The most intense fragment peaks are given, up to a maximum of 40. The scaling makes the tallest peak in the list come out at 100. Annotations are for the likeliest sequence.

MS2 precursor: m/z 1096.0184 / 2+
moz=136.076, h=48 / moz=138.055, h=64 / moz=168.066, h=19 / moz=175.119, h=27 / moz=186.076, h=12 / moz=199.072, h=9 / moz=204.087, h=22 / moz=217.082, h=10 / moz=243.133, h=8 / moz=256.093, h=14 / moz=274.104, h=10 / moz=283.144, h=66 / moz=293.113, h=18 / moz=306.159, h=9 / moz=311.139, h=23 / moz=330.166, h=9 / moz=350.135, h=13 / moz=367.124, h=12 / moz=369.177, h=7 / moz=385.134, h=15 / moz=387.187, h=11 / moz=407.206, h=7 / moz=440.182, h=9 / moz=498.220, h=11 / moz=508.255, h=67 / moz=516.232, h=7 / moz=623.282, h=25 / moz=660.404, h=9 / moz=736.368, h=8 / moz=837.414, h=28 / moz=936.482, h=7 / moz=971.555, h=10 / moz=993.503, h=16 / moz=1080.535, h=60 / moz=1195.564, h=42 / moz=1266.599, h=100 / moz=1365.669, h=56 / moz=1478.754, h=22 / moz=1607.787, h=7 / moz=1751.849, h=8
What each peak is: [(136.08, "Imm-Y"), (175.12, "y1"), (199.07, "SE-H2O internal"), (217.08, "SE internal"), (243.13, "EL internal"), (256.09, "EGS-H2O internal"), (274.10, "EGS internal"), (283.14, "a2"), (293.11, "YE internal"), (306.16, "y2"), (311.14, "b2"), (330.17, "SEL internal"), (350.14, "YEG internal"), (387.19, "GSEL internal"), (407.21, "y3"), (440.18, "b3"), (508.26, "y4"), (623.28, "y5"), (736.37, "y6"), (837.41, "y7"), (936.48, "y8"), (993.50, "y9"), (1080.54, "y10"), (1195.56, "y11"), (1266.60, "y12"), (1365.67, "y13"), (1478.75, "y14"), (1607.79, "y15"), (1751.85, "y17")]
Possible identities:
- FYEGSELVADSGVTIDTTMR (99%)
Formula: C94H147N23O35S
Precursor error: +3.3 ppm
Matched intensity: 80%
Bonds covered: 17 of 19
Species: Equus caballus
Order not fixed by the main ion series: F1-Y2, G4-S5

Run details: Organism: Equus caballus. Protein digestion was performed with trypsin. The peptides were measured on Q Exactive.